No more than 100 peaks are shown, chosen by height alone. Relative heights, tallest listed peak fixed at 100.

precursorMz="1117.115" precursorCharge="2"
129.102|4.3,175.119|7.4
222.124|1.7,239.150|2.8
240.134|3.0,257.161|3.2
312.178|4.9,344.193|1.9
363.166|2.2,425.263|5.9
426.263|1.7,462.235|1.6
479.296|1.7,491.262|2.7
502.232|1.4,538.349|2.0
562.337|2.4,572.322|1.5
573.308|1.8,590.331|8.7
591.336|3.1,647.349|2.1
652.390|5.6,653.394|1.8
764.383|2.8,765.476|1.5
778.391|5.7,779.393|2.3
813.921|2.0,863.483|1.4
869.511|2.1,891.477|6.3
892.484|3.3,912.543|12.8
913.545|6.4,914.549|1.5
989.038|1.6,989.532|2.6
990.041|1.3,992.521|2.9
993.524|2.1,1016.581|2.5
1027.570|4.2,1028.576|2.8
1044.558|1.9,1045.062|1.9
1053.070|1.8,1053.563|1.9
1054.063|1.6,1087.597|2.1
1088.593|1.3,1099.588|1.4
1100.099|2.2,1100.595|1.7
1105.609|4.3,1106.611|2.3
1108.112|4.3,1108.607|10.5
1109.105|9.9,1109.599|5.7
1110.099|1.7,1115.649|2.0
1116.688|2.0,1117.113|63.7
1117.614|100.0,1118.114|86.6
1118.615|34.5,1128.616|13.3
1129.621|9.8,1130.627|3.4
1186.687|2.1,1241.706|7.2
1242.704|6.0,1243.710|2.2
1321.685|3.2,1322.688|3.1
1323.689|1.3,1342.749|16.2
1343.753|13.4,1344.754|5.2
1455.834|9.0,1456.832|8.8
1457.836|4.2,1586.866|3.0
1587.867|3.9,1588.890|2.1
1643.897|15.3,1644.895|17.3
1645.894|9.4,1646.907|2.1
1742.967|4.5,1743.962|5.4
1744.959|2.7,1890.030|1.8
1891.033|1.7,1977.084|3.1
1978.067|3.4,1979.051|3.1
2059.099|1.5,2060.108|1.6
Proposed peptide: KQSFVGMLTITDFINILHR
Match confidence: very strong, 99%
Competing matches: -
Calculated mass: 2232.2089 Da
Share of listed intensity explained: 94%
Bond coverage: 18 of 18
Residues whose order the peaks leave open: none
Ion assignments: 1117.614: prec++ iso1 | 1118.114: prec++ iso2 | 1117.113: prec++ | 1118.615: prec++ iso3 | 1644.895: y14 iso1 | 1342.749: y11 | 1643.897: y14 | 1343.753: y11 iso1 | 1128.616: y9 | 912.543: y7 | 1108.607: prec-NH3++ | 1109.105: prec-NH3++ iso1 | 1129.621: y9 iso1 | 1645.894: y14 iso2 | 1455.834: y12 | 1456.832: y12 iso1 | 590.331: b5 | 175.119: y1 | 1241.706: y10 | 913.545: y7 iso1 | 891.477: b8 | 1242.704: y10 iso1 | 425.263: y3 | 1109.599: prec-NH3++ iso2 | 778.391: b7 | 652.390: y5 | 1743.962: y15 iso1 | 1344.754: y11 iso2 | 312.178: y2 | 1742.967: y15 | 1108.112: prec-H2O++ | 1105.609: b10 | 1457.836: y12 iso2 | 1027.570: y8 | 1587.867: y13 iso1 | 1130.627: y9 iso2 | 892.484: b8 iso1 | 1321.685: b12 | 257.161: b2 | 1322.688: b12 iso1 | 591.336: b5 iso1 | 240.134: b2-NH3 | 1586.866: y13 | 992.521: b9 | 239.150: b2-H2O | 1028.576: y8 iso1 | 1744.959: y15 iso2 | 491.262: b4 | 989.532: y17++ iso1 | 562.337: a5 | 779.393: b7 iso1 | 1106.611: b10 iso1 | 363.166: internal QSF | 1243.710: y10 iso2 | 1646.907: y14 iso3 | 993.524: b9 iso1 | 647.349: b6 | 1087.597: b10-H2O | 538.349: y4 | 344.193: b3 | 1045.062: y18-NH3++ iso1 | 1053.563: y18++ iso1 | 1044.558: y18-NH3++ | 573.308: b5-NH3 | 1890.030: y16 | 1053.070: y18++ | 653.394: y5 iso1 | 1891.033: y16 iso1 | 1110.099: prec-NH3++ iso3 | 426.263: y3 iso1 | 1054.063: y18++ iso2 | 462.235: internal QSFV | 2060.108: b18 iso1 | 989.038: y17++ | 572.322: b5-H2O | 765.476: y6 | 2059.099: b18 | 914.549: y7 iso2 | 863.483: a8 | 1088.593: b10-H2O iso1 | 1323.689: b12 iso2 | 990.041: y17++ iso2

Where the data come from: Sampled organism(s): Homo sapiens. Digestion protease: trypsin. Fragmentation by HCD.